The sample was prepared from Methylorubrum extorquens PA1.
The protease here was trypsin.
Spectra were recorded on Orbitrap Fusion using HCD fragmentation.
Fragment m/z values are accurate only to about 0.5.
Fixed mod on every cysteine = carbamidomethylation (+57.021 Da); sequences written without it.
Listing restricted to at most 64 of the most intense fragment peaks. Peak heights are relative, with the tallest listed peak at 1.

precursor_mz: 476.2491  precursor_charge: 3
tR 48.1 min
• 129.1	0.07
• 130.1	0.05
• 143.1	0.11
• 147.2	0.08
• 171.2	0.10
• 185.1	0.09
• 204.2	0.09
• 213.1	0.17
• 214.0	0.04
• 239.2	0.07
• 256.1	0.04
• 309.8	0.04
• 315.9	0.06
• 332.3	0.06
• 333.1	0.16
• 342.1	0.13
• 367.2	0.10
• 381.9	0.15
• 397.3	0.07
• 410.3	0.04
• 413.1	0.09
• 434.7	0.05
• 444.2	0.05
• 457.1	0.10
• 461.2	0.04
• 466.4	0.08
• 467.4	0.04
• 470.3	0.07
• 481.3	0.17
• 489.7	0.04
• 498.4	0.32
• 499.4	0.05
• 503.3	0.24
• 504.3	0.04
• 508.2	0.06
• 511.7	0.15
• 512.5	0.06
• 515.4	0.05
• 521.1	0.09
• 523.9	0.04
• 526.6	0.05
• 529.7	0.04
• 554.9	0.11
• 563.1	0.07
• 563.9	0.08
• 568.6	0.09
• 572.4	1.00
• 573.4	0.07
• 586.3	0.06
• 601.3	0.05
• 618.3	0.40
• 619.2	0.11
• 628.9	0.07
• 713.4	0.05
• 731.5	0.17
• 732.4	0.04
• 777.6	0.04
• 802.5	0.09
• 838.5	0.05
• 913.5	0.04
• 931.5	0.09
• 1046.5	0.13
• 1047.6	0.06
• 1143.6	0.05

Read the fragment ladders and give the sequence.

The precursor at m/z 476.2491, charge 3+, has a neutral mass of 1425.725 Da.

y series, read from the C-terminus, starting from water plus a proton (19.018):
y1 147.2: +128.2 = K/Q
y2 204.2: +57.0 = G
y3 367.2: +163.0 = Y
y4 481.3: +114.1 = N
y5 618.3: +137.0 = H
y6 731.5: +113.2 = L/I
y7 802.5: +71.0 = A
y8 931.5: +129.0 = E
y9 1046.5: +115.0 = D
y10 1143.6: +97.1 = P
Gap from the last y ion to MH+: 283.1 = possibly P + W (order not shown)

That gives {283.1}PDEALHNYG(K/Q); these steps do not settle the rest. L stands for leucine or isoleucine, which have the same mass.

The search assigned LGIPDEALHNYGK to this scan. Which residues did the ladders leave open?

The gap of 283.1 is LGI, calculated 283.190.
Whole peptide: calculated 1425.725 Da, measured 1425.725.

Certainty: near certain, 99%
Labelled peaks:
m/z 129.1: y(1)-H2O
m/z 143.1: a(2)
m/z 147.2: y(1)
m/z 171.2: b(2)
m/z 204.2: y(2)
m/z 309.8: y(5)++
m/z 367.2: y(3)
m/z 381.9: y(10)+++
m/z 466.4: y(8)++
m/z 481.3: y(4)
m/z 523.9: y(9)++
m/z 572.4: y(10)++
m/z 601.3: y(5)-NH3
m/z 618.3: y(5)
m/z 619.2: y(5) isotope
m/z 628.9: y(11)++
m/z 731.5: y(6)
m/z 732.4: y(6) isotope
m/z 802.5: y(7)
m/z 913.5: y(8)-H2O
m/z 931.5: y(8)
m/z 1046.5: y(9)
m/z 1047.6: y(9) isotope
m/z 1143.6: y(10)